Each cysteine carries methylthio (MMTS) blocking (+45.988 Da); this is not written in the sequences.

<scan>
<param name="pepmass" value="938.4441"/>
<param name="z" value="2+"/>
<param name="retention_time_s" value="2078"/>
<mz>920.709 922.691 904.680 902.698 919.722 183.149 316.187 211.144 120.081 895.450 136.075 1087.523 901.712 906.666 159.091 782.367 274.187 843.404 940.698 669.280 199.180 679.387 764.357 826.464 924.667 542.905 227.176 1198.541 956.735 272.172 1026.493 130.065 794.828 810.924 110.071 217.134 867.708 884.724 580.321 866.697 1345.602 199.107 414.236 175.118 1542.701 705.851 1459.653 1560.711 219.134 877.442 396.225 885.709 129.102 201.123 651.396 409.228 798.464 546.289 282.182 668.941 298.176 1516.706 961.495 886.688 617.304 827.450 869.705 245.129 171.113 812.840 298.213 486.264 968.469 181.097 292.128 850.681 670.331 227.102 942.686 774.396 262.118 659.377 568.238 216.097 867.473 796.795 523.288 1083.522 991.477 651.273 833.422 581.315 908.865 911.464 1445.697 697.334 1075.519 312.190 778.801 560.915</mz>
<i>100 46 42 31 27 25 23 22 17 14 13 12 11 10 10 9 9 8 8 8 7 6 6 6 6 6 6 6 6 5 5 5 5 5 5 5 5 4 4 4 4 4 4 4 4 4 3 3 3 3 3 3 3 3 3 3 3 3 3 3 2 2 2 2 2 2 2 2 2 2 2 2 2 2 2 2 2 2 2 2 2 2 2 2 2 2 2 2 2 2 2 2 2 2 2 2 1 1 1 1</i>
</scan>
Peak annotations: 110.071 imm H, 120.081 imm F, 201.123 a2, 219.134 y2, 298.176 y3-H2O, 316.187 y3, 568.238 b5, 651.273 b6-H2O, 669.280 b6, 764.357 b7-H2O, 782.367 b7, 877.442 b8-H2O, 895.450 b8, 1026.493 b9, 1083.522 b10, 1198.541 b11, 1345.602 b12, 1445.697 y13, 1459.653 b13, 1542.701 b14-H2O, 1560.711 b14
Sequence: DLDSHTLIMGDFNTPLS
Match confidence: 0.99
Not ruled out: none
Elemental formula: C81H126N20O29S | Share of listed intensity explained: 18% | Backbone bonds with an ion: 12 of 16 | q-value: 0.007 | Source protein: LINE-1 retrotransposable element ORF2 protein (O00370) | Residues: 135-151 | Observed mass: 1874.874 Da | Termini: one end was not made by the enzyme

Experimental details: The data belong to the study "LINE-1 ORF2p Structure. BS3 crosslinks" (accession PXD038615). The sample is from Homo sapiens. Experimental condition: material: purified full-length ORF2p protein; treatment: BS3 cross-linker. Digestion: trypsin. Instrument = Orbitrap Exploris 480; fragmentation = HCD.